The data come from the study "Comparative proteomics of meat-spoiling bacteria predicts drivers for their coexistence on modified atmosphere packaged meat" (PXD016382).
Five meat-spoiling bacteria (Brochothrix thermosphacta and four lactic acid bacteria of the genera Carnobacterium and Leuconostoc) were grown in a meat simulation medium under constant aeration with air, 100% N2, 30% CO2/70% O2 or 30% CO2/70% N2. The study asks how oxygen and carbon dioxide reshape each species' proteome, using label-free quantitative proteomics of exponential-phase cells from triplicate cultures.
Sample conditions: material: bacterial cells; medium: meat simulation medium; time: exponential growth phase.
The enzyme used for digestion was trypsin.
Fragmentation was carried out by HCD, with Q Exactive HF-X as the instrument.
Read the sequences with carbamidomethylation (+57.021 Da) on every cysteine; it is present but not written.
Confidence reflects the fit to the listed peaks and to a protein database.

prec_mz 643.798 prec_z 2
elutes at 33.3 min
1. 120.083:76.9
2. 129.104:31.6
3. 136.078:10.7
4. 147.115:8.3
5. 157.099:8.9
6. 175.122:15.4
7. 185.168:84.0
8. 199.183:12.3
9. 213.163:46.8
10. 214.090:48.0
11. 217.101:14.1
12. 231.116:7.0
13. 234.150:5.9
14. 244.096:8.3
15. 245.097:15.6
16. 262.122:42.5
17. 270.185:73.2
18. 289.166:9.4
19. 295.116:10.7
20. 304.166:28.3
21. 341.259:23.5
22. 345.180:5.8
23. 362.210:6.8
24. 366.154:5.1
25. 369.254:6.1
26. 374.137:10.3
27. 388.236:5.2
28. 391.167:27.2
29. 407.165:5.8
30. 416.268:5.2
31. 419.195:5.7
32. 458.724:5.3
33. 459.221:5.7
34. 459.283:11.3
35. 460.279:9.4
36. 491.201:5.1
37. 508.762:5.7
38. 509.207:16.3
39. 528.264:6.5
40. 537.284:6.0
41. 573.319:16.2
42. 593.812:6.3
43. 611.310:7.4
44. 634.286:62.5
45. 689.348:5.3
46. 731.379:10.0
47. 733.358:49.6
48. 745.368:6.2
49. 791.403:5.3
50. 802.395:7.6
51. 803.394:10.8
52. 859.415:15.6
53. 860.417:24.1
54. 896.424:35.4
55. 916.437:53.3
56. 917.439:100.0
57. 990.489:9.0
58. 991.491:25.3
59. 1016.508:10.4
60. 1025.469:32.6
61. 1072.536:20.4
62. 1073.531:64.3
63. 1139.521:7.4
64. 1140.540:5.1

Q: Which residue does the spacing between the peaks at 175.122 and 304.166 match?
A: Taking the difference yields 129.044, in agreement with glutamate (E), residue mass 129.043.

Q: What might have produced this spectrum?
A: FNEYVSQDER (prob. 99%)

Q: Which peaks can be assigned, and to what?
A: F immonium = 120.08, Y immonium = 136.08, y1 = 175.12, b2-NH3 = 245.10, b2 = 262.12, y2 = 304.17, b3-NH3 = 374.14, b3 = 391.17, internal NEY = 407.17, y3 = 419.20, y5 = 634.29, y6 = 733.36, y7 = 896.42, y8 = 1025.47, y9 = 1139.52